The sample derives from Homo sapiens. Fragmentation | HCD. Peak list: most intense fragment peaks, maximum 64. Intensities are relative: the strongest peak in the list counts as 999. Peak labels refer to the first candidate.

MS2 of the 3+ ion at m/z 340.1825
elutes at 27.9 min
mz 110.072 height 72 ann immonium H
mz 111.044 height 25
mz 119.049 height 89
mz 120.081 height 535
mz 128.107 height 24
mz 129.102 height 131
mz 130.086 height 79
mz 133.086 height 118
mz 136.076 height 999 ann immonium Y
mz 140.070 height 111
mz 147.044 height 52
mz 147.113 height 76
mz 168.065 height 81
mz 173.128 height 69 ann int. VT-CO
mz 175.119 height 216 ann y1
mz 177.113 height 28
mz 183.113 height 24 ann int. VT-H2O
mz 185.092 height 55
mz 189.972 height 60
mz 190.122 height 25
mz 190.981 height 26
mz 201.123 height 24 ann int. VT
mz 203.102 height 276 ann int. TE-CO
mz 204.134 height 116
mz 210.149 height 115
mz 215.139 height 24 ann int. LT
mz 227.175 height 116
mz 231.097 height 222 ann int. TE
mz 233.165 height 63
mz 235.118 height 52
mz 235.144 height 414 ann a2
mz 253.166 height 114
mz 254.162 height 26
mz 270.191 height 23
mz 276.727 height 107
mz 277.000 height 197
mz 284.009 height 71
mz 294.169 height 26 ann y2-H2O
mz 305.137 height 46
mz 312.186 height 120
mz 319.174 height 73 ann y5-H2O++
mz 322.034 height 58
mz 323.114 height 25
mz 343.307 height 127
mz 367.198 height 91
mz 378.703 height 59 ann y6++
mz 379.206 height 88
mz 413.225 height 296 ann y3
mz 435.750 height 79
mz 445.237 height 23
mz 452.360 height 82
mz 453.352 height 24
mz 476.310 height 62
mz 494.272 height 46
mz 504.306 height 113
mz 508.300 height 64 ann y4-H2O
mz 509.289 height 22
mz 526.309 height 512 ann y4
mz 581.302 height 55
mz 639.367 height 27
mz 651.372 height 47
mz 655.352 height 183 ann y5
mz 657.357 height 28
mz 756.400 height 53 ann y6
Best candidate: YVTELTHR
Match confidence: 0.99
Also possible: none in contention
Mods: none; Chemical formula: C45H71N13O14; Theoretical neutral mass: 1017.5243 Da; Intensity explained: 49%; Residues the ladder does not order: Y1-V2, T6-H7